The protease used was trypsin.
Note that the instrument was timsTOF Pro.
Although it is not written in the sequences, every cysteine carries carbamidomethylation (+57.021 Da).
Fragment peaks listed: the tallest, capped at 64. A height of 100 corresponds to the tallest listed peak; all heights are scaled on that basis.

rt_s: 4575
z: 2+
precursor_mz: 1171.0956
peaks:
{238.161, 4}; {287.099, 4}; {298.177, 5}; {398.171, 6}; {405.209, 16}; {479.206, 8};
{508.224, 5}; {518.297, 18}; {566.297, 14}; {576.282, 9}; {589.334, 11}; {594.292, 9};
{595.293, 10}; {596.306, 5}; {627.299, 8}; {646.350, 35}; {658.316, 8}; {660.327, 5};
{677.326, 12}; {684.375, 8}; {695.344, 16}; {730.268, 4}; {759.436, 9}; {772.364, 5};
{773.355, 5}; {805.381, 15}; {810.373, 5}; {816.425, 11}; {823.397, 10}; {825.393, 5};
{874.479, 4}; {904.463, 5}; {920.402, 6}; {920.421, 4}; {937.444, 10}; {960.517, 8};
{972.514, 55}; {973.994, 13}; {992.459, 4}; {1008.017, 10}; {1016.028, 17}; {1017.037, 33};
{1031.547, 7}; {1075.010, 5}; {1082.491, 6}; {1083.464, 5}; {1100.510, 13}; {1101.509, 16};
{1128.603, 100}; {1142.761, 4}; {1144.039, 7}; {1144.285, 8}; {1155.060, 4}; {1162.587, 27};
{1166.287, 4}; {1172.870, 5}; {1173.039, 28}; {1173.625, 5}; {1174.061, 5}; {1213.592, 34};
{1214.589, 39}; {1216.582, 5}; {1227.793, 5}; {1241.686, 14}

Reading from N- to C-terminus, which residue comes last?
Arginine, written R.

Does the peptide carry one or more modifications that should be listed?
The answer is no.

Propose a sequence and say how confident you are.
  FYSPVTQNYLPASNLGAITER, very high

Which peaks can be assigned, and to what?
405.209 y3; 518.297 y4; 589.334 y5; 646.350 y6; 759.436 y7; 960.517 y9; 1031.547 y10; 1128.603 y11; 1241.686 y12; 972.514 y18^2+; 1016.028 y19^2+; 398.171 b3; 594.292 b5; 695.344 b6; 823.397 b7; 937.444 b8; 1100.510 b9; 1213.592 b10; 576.282 b5-H2O; 677.326 b6-H2O; 805.381 b7-H2O; 920.421 b8-NH3; 1082.491 b9-H2O; 566.297 a5; 1162.587 parent-NH3^2+; 298.177 internal PVT; 1101.509 b9 isotope; 1214.589 b10 isotope

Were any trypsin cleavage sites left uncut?
No site was missed.

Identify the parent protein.
DNA-directed RNA polymerase subunit (EDS130_LOCUS12001, A0A814CT36, Adineta ricciae), residues 1173 to 1193; number of other genes with the same peptide: 1.

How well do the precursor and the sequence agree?
Taking 1171.0948 as the calculated m/z, the error equals +0.7 ppm.

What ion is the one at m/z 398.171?
That's b3 at m/z 398.171, in other words the first 3 residues (FYS), charge 1+.